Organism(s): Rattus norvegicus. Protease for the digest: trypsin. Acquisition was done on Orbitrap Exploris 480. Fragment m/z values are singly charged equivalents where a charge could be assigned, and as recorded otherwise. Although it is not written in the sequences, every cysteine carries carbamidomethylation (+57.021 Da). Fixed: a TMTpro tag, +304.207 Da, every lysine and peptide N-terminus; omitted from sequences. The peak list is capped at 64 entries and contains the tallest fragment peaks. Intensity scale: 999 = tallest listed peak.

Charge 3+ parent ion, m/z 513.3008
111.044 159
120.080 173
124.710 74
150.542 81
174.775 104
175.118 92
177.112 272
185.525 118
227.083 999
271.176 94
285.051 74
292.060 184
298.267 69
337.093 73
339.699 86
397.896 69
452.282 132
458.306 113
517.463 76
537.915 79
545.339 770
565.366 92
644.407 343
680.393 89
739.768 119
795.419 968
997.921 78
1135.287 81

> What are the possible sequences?
1. FIDDVVSAVLR (high, 99%)

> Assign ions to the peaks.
{"120.080": "imm F", "175.118": "y1", "271.176": "y2-NH3", "452.282": "b1", "458.306": "y4", "545.339": "y5", "565.366": "b2", "644.407": "y6", "680.393": "b3", "795.419": "b4"}

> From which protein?
Pcyox1l protein (Pcyox1l, B5DEI0), residues 204 to 214; number of other genes with the same peptide: 1.

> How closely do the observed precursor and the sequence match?
The expected m/z is 513.3018, making the error -2.0 ppm.